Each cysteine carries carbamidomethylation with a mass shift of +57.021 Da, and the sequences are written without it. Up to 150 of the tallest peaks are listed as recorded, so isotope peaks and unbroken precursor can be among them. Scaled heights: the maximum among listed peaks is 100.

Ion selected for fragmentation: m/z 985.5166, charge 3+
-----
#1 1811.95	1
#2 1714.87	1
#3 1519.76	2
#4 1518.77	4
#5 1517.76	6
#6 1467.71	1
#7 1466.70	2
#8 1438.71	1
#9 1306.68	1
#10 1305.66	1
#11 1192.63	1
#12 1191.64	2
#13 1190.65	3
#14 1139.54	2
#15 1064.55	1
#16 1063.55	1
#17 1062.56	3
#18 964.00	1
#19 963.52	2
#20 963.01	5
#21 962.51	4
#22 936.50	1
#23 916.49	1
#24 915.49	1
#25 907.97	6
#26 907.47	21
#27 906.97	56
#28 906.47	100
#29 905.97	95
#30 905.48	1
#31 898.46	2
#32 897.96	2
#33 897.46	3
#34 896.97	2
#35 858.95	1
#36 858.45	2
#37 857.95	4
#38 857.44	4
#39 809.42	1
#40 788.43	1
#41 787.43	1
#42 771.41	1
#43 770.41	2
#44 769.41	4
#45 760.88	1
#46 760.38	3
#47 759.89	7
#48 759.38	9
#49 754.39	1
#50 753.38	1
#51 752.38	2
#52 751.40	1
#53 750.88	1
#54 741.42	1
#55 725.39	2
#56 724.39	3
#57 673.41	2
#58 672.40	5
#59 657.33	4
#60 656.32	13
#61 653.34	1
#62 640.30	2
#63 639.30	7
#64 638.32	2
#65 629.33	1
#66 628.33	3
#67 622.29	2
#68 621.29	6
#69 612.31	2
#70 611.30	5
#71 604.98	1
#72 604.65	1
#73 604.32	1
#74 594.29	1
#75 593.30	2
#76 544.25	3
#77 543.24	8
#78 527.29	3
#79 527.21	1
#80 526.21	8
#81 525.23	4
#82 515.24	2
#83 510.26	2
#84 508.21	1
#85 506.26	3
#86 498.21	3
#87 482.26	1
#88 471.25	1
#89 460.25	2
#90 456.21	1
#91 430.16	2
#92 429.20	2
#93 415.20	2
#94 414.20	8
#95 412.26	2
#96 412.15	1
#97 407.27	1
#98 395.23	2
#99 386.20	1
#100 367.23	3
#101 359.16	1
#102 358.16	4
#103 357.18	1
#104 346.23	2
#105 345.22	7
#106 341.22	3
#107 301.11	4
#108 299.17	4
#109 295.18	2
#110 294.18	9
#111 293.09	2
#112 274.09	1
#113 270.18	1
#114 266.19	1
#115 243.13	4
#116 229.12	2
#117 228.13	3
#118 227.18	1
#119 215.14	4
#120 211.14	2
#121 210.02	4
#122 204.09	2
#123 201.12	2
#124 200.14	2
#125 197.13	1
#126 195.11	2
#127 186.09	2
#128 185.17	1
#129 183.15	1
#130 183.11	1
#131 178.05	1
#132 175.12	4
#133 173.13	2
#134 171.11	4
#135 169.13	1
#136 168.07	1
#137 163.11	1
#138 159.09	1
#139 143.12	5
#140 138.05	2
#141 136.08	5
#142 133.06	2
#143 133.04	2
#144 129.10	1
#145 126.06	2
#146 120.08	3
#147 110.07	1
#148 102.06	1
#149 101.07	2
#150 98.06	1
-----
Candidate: AFRIEDANLIPPVPDDKFQDLVDAVR at M+1
Assignment confidence: toss-up, 55%
Next best: AFRIEDAN(deam)LIPPVPDDKFQDLVDAVR (long shot, 35%)
Either deamidation, or the instrument picked a heavier isotope.
Species: Homo sapiens
Observed mass: 2953.528 Da (M+1 peak)
Interpreted peaks (best match): 101.07 immonium Q, 102.06 immonium E, 120.08 immonium F, 143.12 int. AV-CO, 169.13 int. PV-CO, 171.11 int. AV, 175.12 y(1), 183.15 int. IP-CO, 186.09 int. AN, 195.11 int. PP, 197.13 int. PV, 200.14 int. NL-CO, 201.12 int. DL-CO, 211.14 int. IP, 215.14 int. IE-CO, 227.18 int. LI, 228.13 int. NL, 229.12 int. DL, 243.13 int. IE, 294.18 int. PPV, 295.18 int. PPV isotope, 299.17 int. ANL, 301.11 int. DAN, 341.22 int. NLI, 345.22 y(3), 346.23 y(3) isotope, 357.18 int. QDL, 358.16 int. IED, 359.16 int. IED isotope, 407.27 int. IPPV, 412.26 int. ANLI, 414.20 int. DANL, 415.20 int. DANL isotope, 429.20 int. IEDA, 430.16 int. EDAN, 456.21 int. PDDK, 460.25 y(4), 506.26 int. PPVPD, 621.29 int. PPVPDD, 622.29 int. PPVPDD isotope, 653.34 y(11)++, 672.40 y(6), 673.41 y(6) isotope, 759.38 y(13)++, 759.89 y(13)++ isotope, 760.38 y(13)++ 2nd isotope, 760.88 y(13)++ 3rd isotope, 787.43 y(7), 857.44 y(15)++, 857.95 y(15)++ isotope, 858.45 y(15)++ 2nd isotope, 858.95 y(15)++ 3rd isotope, 896.97 y(16)-H2O++, 897.46 y(16)-NH3++, 897.96 y(16)-NH3++ isotope, 898.46 y(16)-NH3++ 2nd isotope, 905.97 y(16)++, 906.47 y(16)++ isotope, 906.97 y(16)++ 2nd isotope, 907.47 y(16)++ 3rd isotope, 915.49 y(8), 916.49 y(8) isotope, 962.51 y(17)++, 963.01 y(17)++ isotope, 963.52 y(17)++ 2nd isotope, 1062.56 y(9), 1190.65 y(10), 1517.76 y(13), 1518.77 y(13) isotope, 1519.76 y(13) 2nd isotope

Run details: The sample analysed here came from Homo sapiens. Culture supernatants and isolated exosomes from mock- or RSV-infected epithelial cells; quantitative shotgun proteomics on a Q Exactive. Fragmentation technique: HCD.